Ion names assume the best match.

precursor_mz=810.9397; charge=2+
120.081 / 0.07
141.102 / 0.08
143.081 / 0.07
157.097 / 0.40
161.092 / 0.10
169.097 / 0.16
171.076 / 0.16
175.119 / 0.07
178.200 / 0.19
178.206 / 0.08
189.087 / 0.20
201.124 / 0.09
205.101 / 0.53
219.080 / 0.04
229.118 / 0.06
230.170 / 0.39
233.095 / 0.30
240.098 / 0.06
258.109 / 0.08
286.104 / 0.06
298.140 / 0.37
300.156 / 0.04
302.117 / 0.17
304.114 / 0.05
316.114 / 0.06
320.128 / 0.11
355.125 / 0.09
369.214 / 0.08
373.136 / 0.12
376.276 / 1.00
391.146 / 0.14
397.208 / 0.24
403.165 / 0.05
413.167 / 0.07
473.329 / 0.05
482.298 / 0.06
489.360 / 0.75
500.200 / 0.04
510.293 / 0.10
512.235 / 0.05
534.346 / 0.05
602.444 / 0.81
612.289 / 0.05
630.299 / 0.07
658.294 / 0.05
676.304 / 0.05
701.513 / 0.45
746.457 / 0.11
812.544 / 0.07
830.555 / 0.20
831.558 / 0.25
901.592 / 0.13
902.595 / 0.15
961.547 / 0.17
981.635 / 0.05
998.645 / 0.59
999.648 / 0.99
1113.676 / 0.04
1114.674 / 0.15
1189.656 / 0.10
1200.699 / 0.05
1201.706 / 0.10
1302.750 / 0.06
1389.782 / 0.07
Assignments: [(376.276, "y1"), (489.360, "y2"), (602.444, "y3"), (701.513, "y4"), (830.555, "y5"), (901.592, "y6"), (998.645, "y7"), (1113.676, "y8"), (1200.699, "y9"), (233.095, "b2"), (320.128, "b3"), (812.544, "y5-H2O"), (302.117, "b3-H2O"), (403.165, "b4-H2O"), (205.101, "a2"), (141.102, "int PA-CO"), (161.092, "int ST-CO"), (169.097, "int PA"), (171.076, "int ST-H2O"), (189.087, "int ST"), (201.124, "int EV-CO"), (219.080, "int MS"), (229.118, "int EV"), (286.104, "int TSD-H2O"), (298.140, "int PAE"), (300.156, "int AEV"), (304.114, "int TSD"), (391.146, "int STSD"), (397.208, "int PAEV"), (413.167, "int DPAE"), (510.293, "int PAEVL"), (230.170, "intact tag")]
Ranked matches:
- TMSTSDPAEVLIK(tmt) (near certain)
PTMs: a TMT 6/10/11-plex tag on K13
Elemental formula: C67[13C]4H122N15[15N]O24S
Precursor error: +0.3 ppm
Share of listed intensity explained: 65%
Bond coverage: 11 of 12
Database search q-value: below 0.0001
Order not fixed by the main ion series: T1-M2

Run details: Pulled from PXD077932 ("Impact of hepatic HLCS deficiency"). Material from Mus musculus was analysed. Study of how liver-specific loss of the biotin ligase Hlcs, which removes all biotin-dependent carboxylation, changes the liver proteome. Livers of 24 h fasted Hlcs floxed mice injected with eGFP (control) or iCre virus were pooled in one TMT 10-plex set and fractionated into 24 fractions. The sample: run type: fraction series; material: liver; genotype: Hlcs floxed; time: 24 h fasted; tmt mix: eGFP-injected control and iCre-injected Hlcs liver knockout; fraction: 20. Peptides were produced with trypsin as the protease. The fragmentation method was HCD, and the measurements were made on Orbitrap Fusion Lumos.